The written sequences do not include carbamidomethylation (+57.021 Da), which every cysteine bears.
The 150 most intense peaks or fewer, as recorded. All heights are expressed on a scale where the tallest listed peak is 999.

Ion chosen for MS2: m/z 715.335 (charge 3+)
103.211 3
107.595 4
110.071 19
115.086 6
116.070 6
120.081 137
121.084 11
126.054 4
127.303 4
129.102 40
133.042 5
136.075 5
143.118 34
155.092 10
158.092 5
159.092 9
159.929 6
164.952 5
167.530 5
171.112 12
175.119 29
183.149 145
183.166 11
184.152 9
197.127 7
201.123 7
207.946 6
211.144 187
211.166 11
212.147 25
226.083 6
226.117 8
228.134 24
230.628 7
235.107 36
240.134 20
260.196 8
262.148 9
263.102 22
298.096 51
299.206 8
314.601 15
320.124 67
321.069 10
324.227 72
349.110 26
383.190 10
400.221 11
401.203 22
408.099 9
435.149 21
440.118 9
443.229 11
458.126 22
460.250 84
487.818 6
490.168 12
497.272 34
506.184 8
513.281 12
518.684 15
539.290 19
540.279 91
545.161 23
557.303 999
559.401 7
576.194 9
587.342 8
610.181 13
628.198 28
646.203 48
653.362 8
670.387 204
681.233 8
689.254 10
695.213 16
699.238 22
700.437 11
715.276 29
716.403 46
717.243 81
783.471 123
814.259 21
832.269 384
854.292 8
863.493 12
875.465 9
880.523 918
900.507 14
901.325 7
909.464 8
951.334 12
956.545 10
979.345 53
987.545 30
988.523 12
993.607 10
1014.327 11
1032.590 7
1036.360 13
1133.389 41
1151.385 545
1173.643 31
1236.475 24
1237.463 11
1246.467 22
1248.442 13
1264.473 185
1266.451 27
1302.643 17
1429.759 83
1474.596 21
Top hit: HCCSTADFGDLPLLPPTSR
How sure: confident, 99%
PTMs: only the fixed ones | Intensity explained: 85% | Bond coverage: 16 of 18 | Observed mass: 2142.983 Da | Stretches of unproven order: H1-C2, P16-T17
Annotated peaks:
- 175.12: y1
- 262.15: y2
- 460.25: y4
- 230.63: y4++
- 557.30: y5
- 670.39: y6
- 783.47: y7
- 880.52: y8
- 993.61: y9
- 298.10: b2
- 458.13: b3
- 545.16: b4
- 646.20: b5
- 717.24: b6
- 832.27: b7
- 979.35: b8
- 490.17: b8++
- 1036.36: b9
- 518.68: b9++
- 1151.39: b10
- 576.19: b10++
- 1264.47: b11
- 1474.60: b13
- 158.09: y1-NH3
- 539.29: y5-H2O
- 540.28: y5-NH3
- 653.36: y6-NH3
- 863.49: y8-NH3
- 440.12: b3-H2O
- 628.20: b5-H2O
- 314.60: b5-H2O++
- 699.24: b6-H2O
- 814.26: b7-H2O
- 1246.47: b11-H2O
- 1236.48: a11
- 183.15: LP-CO internal
- 211.14: LP internal
- 235.11: DF-CO internal
- 263.10: DF internal
- 320.12: DFG internal
- 321.07: CC internal
- 324.23: LPL internal
- 383.19: GDLP internal
- 408.10: CCS internal
- 435.15: DFGD internal
- 110.07: imm. H
- 120.08: imm. F
- 133.04: imm. C(cam)
- 121.08: imm. F iso1
- 184.15: LP-CO internal iso1
- 212.15: LP internal iso1

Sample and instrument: The proteins were cleaved with trypsin. MS used: Orbitrap Fusion Lumos.